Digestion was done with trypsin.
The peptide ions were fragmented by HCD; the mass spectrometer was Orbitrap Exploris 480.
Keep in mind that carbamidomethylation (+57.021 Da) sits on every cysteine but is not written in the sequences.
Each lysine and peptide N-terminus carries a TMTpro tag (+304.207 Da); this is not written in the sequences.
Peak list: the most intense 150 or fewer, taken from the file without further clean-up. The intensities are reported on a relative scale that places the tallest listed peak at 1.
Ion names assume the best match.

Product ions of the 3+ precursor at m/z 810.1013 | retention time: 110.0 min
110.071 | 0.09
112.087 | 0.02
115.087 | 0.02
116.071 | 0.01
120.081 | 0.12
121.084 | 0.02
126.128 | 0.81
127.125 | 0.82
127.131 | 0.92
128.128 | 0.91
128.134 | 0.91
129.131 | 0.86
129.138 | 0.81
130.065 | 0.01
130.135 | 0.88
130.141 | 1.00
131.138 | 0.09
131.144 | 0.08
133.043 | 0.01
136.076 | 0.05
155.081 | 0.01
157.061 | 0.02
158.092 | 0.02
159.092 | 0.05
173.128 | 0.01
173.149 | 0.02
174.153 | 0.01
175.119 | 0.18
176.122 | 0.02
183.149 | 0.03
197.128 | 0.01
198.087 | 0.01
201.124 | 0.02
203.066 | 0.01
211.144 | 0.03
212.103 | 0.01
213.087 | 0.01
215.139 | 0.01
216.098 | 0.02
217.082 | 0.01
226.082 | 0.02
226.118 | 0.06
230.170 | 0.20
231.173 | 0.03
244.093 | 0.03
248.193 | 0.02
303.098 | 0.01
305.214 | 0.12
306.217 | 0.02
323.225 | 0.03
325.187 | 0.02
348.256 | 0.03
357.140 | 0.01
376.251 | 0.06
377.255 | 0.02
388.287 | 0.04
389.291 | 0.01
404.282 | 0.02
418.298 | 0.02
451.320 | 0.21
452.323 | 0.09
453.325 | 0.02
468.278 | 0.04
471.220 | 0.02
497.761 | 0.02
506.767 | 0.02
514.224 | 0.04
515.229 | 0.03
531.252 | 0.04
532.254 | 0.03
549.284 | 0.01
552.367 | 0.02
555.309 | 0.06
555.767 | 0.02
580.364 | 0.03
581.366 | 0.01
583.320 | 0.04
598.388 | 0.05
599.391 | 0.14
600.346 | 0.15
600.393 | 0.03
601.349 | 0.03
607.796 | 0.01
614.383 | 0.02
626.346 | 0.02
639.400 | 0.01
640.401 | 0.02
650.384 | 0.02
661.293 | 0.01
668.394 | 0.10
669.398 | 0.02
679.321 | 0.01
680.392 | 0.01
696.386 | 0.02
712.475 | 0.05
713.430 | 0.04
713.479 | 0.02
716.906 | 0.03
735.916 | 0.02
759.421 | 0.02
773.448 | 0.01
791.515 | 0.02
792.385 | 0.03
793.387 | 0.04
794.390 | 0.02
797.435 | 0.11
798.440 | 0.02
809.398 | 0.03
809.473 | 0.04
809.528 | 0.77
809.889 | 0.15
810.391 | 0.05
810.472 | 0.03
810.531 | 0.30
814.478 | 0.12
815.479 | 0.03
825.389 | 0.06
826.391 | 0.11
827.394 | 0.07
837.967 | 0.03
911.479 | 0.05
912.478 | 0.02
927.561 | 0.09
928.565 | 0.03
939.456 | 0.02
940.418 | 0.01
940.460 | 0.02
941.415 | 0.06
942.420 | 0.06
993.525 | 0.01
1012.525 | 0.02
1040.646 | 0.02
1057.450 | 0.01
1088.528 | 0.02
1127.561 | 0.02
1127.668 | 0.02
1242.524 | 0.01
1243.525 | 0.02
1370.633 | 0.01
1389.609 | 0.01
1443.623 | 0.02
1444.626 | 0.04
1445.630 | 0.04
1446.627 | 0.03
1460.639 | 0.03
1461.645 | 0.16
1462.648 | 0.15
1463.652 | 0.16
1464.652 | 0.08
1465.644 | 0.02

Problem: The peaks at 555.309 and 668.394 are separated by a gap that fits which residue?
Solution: The peaks are 113.085 apart, matching leucine or isoleucine (L/I) with residue mass 113.084.

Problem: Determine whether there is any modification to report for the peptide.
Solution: No.

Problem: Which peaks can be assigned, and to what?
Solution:
mz,ion
112.087,imm. R-NH3
126.128,tag reporter
127.125,tag reporter
127.131,tag reporter
128.128,tag reporter
128.134,tag reporter
129.131,tag reporter
129.138,tag reporter
130.135,tag reporter
130.141,tag reporter
131.138,tag reporter
131.144,tag reporter
136.076,imm. Y
158.092,y1-NH3
175.119,y1
176.122,y1+i
305.214,intact tag
306.217,intact tag+i
325.187,internal-PQV
468.278,b1
555.309,b2
583.320,y5-NH3
600.346,y5
601.349,y5+i
640.401,a3
650.384,b3-H2O
668.394,b3
669.398,b3+i
713.430,y6
797.435,b4
798.440,b4+i
814.478,y7
815.479,y7+i
911.479,b5
912.478,b5+i
927.561,y8
928.565,y8+i
1012.525,b6
1040.646,y9
1127.561,b7
1127.668,y10
1370.633,b10-H2O

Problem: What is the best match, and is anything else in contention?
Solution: YSIENTDSSSLLTIPQVTR
How sure: firm, 99%
Alternatives: none in contention
Further peaks fit a co-eluting peptide: AWDDFFPGSDR, 2+, precursor 808.89. Ions: y5 531.252, b4 792.385, y7 825.389, b5 939.456, y8 940.418